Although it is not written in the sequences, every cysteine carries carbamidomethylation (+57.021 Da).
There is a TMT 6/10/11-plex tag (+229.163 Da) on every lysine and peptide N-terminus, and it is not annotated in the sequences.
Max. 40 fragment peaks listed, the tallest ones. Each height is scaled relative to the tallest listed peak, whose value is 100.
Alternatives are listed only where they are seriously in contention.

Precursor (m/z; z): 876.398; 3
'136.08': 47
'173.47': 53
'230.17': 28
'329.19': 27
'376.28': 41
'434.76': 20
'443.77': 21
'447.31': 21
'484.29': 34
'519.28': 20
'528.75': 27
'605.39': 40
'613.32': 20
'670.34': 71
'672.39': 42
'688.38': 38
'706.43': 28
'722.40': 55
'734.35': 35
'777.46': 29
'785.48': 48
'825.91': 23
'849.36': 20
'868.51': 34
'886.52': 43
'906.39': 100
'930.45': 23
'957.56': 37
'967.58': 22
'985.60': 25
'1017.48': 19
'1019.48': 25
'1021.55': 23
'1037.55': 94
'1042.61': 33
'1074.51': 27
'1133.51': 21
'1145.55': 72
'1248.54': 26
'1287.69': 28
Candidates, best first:
1. GYYGPYSGAYADNLGDEFEGPR [near certain]
Mods: only the fixed ones
Elemental formula: C116[13C]4H164N27[15N]O39
Intensity explained: 39%
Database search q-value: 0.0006
Observed mass: 2626.172 Da
Residues whose order the peaks leave open: G1-Y3, P5-Y6, Y10-A11, E17-E19, G20-R22
Marked peaks:
| m/z | ion |
|---|---|
| 329.19 | y3 |
| 734.35 | y6 |
| 849.36 | y7 |
| 906.39 | y8 |
| 1019.48 | y9 |
| 1133.51 | y10 |
| 1248.54 | y11 |
| 613.32 | b3 |
| 670.34 | b4 |
| 930.45 | b6 |
| 1017.48 | b7 |
| 1074.51 | b8 |
| 1145.55 | b9 |
| 136.08 | imm Y |
| 230.17 | tag ion |

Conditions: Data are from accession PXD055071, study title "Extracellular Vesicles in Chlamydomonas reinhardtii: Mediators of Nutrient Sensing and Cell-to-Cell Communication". Sample from Chlamydomonas reinhardtii. The sample: material: extracellular vesicles from culture medium. Peptides were produced with trypsin as the protease. Note that the data were acquired on Orbitrap Fusion with HCD fragmentation.